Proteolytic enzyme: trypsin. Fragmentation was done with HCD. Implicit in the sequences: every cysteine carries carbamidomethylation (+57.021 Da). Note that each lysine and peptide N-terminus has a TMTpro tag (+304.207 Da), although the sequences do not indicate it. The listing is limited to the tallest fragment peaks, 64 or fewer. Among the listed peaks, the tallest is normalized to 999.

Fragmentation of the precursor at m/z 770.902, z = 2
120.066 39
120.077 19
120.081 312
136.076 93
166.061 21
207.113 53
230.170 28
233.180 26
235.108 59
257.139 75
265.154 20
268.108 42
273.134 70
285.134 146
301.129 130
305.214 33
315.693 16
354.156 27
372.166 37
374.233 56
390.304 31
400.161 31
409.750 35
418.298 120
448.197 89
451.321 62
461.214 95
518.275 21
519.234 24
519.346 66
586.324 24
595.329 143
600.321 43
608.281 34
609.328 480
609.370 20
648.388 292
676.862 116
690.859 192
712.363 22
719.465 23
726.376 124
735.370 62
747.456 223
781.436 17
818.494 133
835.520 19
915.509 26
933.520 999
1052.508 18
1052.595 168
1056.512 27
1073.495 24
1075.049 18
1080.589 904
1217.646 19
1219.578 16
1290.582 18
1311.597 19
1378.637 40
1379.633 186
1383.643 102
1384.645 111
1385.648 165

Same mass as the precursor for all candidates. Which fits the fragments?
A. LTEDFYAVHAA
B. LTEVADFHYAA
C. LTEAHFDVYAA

B, that is, LTEVADFHYAA. b and y ions that find a matching peak: 5 for A, 13 for B and 7 for C.

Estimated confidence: 99%
What each peak is:
933.520: b6
1080.589: b7
609.328: b8²⁺
120.081: immonium F
648.388: b3
747.456: b4
690.859: b9²⁺
1052.595: a7
285.134: int(FH)
818.494: b5
301.129: int(HY)
726.376: b10²⁺
418.298: b1
461.214: y4
136.076: immonium Y
448.197: int(FHY)
257.139: int(FH-CO)
273.134: int(HY-CO)
519.346: b2
235.108: int(YA)
207.113: int(YA-CO)
600.321: b8-H2O²⁺
372.166: int(HYA)
608.281: y5
305.214: tag ion
400.161: int(DFH)
390.304: a1
915.509: b6-H2O
519.234: int(FHYA)
719.465: a4
1217.646: b8